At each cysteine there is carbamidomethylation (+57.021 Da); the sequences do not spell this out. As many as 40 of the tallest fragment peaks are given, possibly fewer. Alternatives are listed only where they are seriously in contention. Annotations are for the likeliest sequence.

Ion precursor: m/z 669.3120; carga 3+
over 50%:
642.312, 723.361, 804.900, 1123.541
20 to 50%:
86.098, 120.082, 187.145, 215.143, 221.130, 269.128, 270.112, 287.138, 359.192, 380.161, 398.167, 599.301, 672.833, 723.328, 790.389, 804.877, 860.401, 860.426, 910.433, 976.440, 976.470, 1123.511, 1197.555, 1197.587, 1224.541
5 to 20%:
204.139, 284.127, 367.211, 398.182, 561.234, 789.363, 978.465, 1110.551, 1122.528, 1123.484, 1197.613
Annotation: [(86.098, "Imm-L/I"), (120.082, "Imm-F"), (204.139, "y2"), (269.128, "internal-GTQ-H2O"), (270.112, "b3"), (287.138, "internal-GTQ"), (380.161, "b4-H2O"), (398.167, "b4"), (561.234, "b5"), (599.301, "y10++"), (672.833, "y11++"), (723.361, "y12++"), (804.877, "y13++"), (860.401, "y14-NH3++"), (910.433, "y7"), (1110.551, "y9"), (1197.587, "y10")]
Peptide call: [Gln->pyro-Glu]-QGTQYTFSSIEREEYGK - good, 90%
Monoisotopic mass: 2004.9065 Da
Precursor error: +3.8 ppm
Bonds covered: 8 of 16
Protein's organism: Homo sapiens
Stretches of unproven order: Q1-T3, S9-I10, E11-Y15, G16-K17

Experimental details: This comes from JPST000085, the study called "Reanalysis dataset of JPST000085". Origin (species): Homo sapiens. Deep single-shot proteome profiling of a human induced pluripotent stem cell line using a two-meter monolithic silica C18 capillary column without prefractionation. There are no experimental groups; runs appear to be repeated analyses of three samples. Conditions of this sample: strain: 585A1 induced pluripotent stem cell line; material: cells. The enzyme used for digestion was trypsin. Instrument | TripleTOF 5600.